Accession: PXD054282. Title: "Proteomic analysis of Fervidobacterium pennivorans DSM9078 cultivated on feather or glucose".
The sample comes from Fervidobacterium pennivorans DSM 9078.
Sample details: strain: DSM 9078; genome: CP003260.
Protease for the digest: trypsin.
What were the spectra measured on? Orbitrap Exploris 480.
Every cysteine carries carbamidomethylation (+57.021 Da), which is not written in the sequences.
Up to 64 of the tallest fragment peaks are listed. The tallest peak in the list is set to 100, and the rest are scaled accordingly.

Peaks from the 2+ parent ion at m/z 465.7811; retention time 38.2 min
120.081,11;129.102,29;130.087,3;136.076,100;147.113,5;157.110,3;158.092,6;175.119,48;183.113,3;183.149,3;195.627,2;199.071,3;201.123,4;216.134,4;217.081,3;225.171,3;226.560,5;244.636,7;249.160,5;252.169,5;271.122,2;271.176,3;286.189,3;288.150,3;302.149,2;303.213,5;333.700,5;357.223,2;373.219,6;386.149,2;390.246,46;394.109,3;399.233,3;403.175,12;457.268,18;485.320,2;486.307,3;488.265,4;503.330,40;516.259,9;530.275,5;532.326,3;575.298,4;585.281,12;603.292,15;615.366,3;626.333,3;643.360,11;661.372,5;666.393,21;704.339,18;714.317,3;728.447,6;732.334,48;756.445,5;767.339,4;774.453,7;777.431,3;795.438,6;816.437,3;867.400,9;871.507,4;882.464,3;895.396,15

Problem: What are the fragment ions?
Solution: y1-H2O at 157.110, y1-NH3 at 158.092, y1 at 175.119, y2-NH3 at 271.176, b3 at 399.233, parent-NH3 2+ at 457.268, b4 at 530.275, y4 at 532.326, a5 at 615.366, b5-NH3 at 626.333, b5 at 643.360, y5 at 661.372, a6 at 728.447, b6 at 756.445, y6 at 774.453

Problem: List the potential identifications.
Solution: RIEMLIR
Confidence: almost certain, 99%
Likely co-fragmented peptide: MRDISEYLSKR/3 at m/z 466.58, with b2 at 288.150, y2 at 303.213, y3 at 390.246, b3 at 403.175, y4 at 503.330, b4 at 516.259, b5 at 603.292, y5 at 666.393, b6 at 732.334, y6 at 795.438, y7 at 882.464, b7 at 895.396